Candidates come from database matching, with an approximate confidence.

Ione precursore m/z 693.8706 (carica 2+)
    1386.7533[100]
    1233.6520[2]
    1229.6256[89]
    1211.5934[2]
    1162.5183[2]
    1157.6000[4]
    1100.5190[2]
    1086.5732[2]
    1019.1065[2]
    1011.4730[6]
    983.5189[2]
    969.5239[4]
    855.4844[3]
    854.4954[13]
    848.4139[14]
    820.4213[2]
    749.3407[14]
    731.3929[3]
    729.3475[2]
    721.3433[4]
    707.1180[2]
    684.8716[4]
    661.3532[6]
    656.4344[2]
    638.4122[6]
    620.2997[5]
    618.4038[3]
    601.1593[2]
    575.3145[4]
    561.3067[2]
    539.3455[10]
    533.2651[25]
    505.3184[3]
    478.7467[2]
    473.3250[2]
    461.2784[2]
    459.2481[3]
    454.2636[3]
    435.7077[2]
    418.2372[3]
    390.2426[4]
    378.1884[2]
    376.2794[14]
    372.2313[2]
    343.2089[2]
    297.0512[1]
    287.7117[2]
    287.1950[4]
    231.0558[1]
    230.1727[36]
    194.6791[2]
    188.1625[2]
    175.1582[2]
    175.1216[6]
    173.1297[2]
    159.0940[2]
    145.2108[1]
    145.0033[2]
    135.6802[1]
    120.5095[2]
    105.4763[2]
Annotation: [(376.2794, "y1"), (539.3455, "y2"), (638.4122, "y3"), (854.4954, "y5"), (969.5239, "y6"), (287.1950, "b1"), (418.2372, "b2"), (533.2651, "b3"), (620.2997, "b4"), (749.3407, "b5"), (848.4139, "b6"), (1011.4730, "b7"), (390.2426, "a2"), (721.3433, "a5"), (820.4213, "a6"), (684.8716, "p-H2O 2+"), (1386.7533, "p"), (230.1727, "whole tag")]
Proposed peptide: [TMT6plex]-GMDSEVYK[TMT6plex]
Probability: 99%
Alternative assignments: none close
Modifications: a TMT 6/10/11-plex tag on the N-terminus and a TMT 6/10/11-plex tag on K8
Elemental formula: C55[13C]8H101N11[15N]2O19S
Monoisotopic mass: 1385.7266 Da
Precursor error: -0.0 ppm
Bond coverage: 7 of 7
Residues whose order the peaks leave open: none

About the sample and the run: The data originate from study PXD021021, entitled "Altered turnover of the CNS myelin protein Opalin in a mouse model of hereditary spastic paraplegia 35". organism=Mus musculus. Conditions of this sample: material: brain myelin; mixed conditions: wild type and FA2H knockout at 6, 13 and 17 months. The enzyme used for digestion was trypsin. Acquired on LTQ Orbitrap Velos. Fragment peaks have been charge-reduced to 1+ wherever their charge could be determined.